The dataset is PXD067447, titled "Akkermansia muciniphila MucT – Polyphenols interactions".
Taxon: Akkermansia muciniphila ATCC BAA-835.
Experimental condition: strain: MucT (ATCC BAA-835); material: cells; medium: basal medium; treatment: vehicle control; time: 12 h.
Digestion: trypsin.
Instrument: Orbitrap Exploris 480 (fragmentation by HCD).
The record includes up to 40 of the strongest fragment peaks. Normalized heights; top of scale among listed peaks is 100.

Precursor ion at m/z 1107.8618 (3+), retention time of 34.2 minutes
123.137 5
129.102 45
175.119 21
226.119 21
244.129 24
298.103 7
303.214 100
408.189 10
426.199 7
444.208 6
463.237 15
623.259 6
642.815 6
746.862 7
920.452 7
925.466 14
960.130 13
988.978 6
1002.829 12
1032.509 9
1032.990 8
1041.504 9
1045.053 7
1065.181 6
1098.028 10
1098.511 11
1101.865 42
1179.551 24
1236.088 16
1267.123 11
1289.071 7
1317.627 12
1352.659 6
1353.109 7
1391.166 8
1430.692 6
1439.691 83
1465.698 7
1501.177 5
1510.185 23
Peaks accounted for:
175.119: y1
303.214: y2
925.466: y7
463.237: y7++
642.815: y10++
746.862: y12++
920.452: y15++
988.978: y16++
1032.509: y17++
1098.028: y18++
1179.551: y19++
1236.088: y20++
1317.627: y21++
1391.166: y22++
1439.691: y23++
1002.829: y24+++
444.208: b4
426.199: b7++
1510.185: b25++
1430.692: y23-H2O++
298.103: b3-H2O
1501.177: b25-H2O++
1101.865: parent-H2O+++
244.129: internal DK
408.189: internal PFY
Matches:
  EADKPFYLYMSHYAIHAPFDMRGYDKR: confident
Modified residues: none
Calculated mass: 3320.5536 Da
Intensity explained: 74%
Bonds covered: 15 of 26
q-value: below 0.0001
Source protein: Sulfatase (Amuc_1755, B2UML7)
Protein's organism: Akkermansia muciniphila
Measured neutral mass: 3320.564 Da
Order not fixed by the main ion series: E1-D3, Y13-I15, H16-A17, P18-D20, M21-D25